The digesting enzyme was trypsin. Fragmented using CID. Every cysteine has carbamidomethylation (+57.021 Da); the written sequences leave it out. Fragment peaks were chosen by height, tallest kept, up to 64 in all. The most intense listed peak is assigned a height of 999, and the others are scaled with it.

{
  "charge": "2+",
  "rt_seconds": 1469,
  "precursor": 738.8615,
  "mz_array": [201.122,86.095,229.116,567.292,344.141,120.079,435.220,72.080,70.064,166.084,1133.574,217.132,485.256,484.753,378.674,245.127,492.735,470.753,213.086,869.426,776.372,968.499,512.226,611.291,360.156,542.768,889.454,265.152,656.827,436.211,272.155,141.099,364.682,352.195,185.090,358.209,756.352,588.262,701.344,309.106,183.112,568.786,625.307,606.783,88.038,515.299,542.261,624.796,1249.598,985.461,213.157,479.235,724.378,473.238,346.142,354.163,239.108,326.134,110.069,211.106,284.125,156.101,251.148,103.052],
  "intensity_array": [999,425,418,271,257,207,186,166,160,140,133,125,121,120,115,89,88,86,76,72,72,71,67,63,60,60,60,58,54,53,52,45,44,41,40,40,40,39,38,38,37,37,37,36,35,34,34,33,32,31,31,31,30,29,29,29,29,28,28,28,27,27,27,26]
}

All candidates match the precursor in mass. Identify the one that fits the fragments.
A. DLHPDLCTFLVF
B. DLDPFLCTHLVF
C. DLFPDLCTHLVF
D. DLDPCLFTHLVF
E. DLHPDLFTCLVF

(B)
Matched b and y ions stand at 5 for A, 13 for B, 11 for C, 9 for D and 5 for E.

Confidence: 0.99
Fragment annotation: a2 = 201.122, imm L/I = 86.095, b2 = 229.116, y9++ = 567.292, b3 = 344.141, imm F = 120.079, imm V = 72.080, imm P = 70.064, y1 = 166.084, y9 = 1133.574, internal PF-CO = 217.132, internal PF = 245.127, internal DP = 213.086, y6 = 776.372, internal LCTH = 512.226, y7 = 889.454, y2 = 265.152, internal THL = 352.195, internal DP-CO = 185.090, internal PFL = 358.209, b5 = 588.262, b6 = 701.344, b10++ = 606.783, a1 = 88.038, y4 = 515.299, y10++ = 624.796, internal LV = 213.157, internal LDPF = 473.238, b3-H2O = 326.134, imm H = 110.069, b2-H2O = 211.106, internal HL = 251.148